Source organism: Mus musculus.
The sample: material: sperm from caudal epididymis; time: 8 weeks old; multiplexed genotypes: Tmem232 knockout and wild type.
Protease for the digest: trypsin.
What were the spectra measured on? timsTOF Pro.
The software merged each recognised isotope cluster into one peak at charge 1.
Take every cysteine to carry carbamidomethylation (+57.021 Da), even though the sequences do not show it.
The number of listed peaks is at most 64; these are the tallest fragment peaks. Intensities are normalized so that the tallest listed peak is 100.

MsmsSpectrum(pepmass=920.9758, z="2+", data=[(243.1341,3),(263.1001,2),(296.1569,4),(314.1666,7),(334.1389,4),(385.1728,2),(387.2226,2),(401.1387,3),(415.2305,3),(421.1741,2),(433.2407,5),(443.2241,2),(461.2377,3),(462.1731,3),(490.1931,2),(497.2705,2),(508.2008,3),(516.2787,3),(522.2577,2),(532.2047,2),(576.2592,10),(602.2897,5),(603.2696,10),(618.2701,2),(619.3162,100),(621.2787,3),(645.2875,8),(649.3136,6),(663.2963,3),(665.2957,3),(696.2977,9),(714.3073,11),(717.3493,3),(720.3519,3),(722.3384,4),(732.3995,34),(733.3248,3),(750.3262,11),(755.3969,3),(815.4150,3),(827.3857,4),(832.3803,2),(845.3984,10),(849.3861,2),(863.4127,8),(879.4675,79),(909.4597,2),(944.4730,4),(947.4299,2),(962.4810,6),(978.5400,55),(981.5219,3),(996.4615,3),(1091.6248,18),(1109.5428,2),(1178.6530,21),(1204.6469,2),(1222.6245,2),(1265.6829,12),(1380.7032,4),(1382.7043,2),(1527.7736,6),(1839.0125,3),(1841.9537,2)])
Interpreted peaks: 243.1341 -> b2 | 263.1001 -> FD internal | 296.1569 -> b3-H2O | 314.1666 -> b3 | 334.1389 -> AFD internal | 387.2226 -> SSLV internal | 433.2407 -> a4 | 443.2241 -> b4-H2O | 461.2377 -> b4 | 522.2577 -> y4 | 576.2592 -> b5 | 602.2897 -> y5-NH3 | 619.3162 -> y5 | 645.2875 -> b6-H2O | 663.2963 -> b6 | 732.3995 -> y6 | 750.3262 -> b7 | 755.3969 -> y13-H2O^2 | 845.3984 -> b8-H2O | 863.4127 -> b8 | 879.4675 -> y7 | 944.4730 -> b9-H2O | 962.4810 -> b9 | 978.5400 -> y8 | 1091.6248 -> y9 | 1109.5428 -> b10 | 1178.6530 -> y10 | 1222.6245 -> b11 | 1265.6829 -> y11 | 1380.7032 -> y12 | 1527.7736 -> y13
Sequence: EIAFDSSLVFIPAEFR
ID confidence: 0.99
Alternatives: none close
Monoisotopic mass: 1839.9407 Da
Share of listed intensity explained: 79%
Cleavages seen: 11 of 15
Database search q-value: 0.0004
Species: Mus musculus
Observed mass: 1839.937 Da
Order taken from the database: E1-I2, A13-R16